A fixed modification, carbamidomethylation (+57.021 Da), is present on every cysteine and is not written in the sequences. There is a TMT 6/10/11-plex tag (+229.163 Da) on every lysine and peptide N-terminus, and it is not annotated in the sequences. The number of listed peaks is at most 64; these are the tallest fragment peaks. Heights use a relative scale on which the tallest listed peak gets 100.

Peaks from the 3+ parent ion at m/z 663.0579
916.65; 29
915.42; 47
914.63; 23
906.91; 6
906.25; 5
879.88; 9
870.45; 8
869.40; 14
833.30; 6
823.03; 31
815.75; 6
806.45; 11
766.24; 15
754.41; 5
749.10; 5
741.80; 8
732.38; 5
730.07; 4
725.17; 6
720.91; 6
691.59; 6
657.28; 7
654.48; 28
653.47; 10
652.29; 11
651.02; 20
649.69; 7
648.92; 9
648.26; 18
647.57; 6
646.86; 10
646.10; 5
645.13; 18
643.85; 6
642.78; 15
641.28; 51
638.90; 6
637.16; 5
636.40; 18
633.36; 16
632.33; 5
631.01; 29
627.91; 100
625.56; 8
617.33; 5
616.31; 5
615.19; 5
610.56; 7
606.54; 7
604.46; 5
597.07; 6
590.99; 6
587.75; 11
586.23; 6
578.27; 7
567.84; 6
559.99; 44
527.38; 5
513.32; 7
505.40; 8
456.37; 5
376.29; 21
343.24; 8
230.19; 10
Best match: ILANLDRETVQEK
Conf.: 0.99
Chemical formula: C81[13C]8H153N21[15N]2O27
Calculated mass: 1986.1515 Da
Error: +0.2 ppm
Matched intensity: 43%
Bonds covered: 11 of 12
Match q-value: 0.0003
Protein match: Protein SERAC1 (SERAC1, Q96JX3)
Residues: 362-374
Species: Homo sapiens
Neutral mass: 1986.152 Da
Stretches of unproven order: Q11-E12
Ion assignments:
b1 343.24
y1 376.29
b2 456.37
b7++ 513.32
b3 527.38
y7++ 559.99
y3-NH3 616.31
y8++ 617.33
b9++ 627.91
y3 633.36
b4 641.28
y4 732.38
b5 754.41
y11++ 766.24
b12++ 806.45
y12++ 823.03
y5 833.30
b6 869.40
b6 isotope 870.45

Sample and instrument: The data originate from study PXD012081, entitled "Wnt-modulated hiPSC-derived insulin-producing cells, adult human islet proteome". Sample source (organism): Homo sapiens. Conditions of this sample: run type: fraction series; material: hiPSC-derived pancreatic endocrine cells and adult pancreatic islets (mixed in TMT pool); extract: basic pH reversed-phase peptide fraction. Digested with trypsin. How were the spectra acquired? On Orbitrap Fusion, using CID. Fragment m/z values are accurate only to about 0.5.